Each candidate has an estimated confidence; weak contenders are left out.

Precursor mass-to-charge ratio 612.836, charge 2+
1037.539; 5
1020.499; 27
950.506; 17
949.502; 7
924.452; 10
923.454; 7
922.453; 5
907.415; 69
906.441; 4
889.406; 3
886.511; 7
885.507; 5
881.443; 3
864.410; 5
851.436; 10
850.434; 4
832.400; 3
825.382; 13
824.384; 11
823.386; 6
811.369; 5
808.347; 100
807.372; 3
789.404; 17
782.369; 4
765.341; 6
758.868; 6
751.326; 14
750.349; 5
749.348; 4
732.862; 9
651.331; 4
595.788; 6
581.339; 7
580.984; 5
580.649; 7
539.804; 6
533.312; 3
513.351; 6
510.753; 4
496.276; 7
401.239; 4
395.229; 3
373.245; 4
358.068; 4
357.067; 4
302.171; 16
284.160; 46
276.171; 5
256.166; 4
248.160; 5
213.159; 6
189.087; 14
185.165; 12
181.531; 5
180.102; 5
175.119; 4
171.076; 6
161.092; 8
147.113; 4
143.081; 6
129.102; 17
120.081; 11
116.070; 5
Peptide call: FKVSQVIM[+15.9949]EK (0.90)
Modifications: oxidation on M8
Elemental formula: C55H93N13O16S
Monoisotopic mass: 1223.6584 Da
Bond coverage: 4 of 9
Measured neutral mass: 1223.657 Da
Peaks accounted for: 129.102 is y1-H2O+ | 120.081 is imm F | 949.502 is b8+ | 276.171 is b2+ | 885.507 is y8-CH4SO+ | 850.434 is y7+ | 147.113 is y1+

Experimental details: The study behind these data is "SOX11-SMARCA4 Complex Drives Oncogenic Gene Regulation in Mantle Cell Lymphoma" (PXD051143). The specimen is from Homo sapiens. Recorded for this sample: strain: JVM2; material: nuclear protein extract; genotype: BioID2-SOX11 fusion; treatment: doxycycline 0.1 ug/mL and biotin 50 uM; time: 24 h; extract: streptavidin pull-down of biotinylated proteins. Proteins were cut into peptides with trypsin. The spectra come from Orbitrap Fusion Lumos, and fragmentation was by HCD.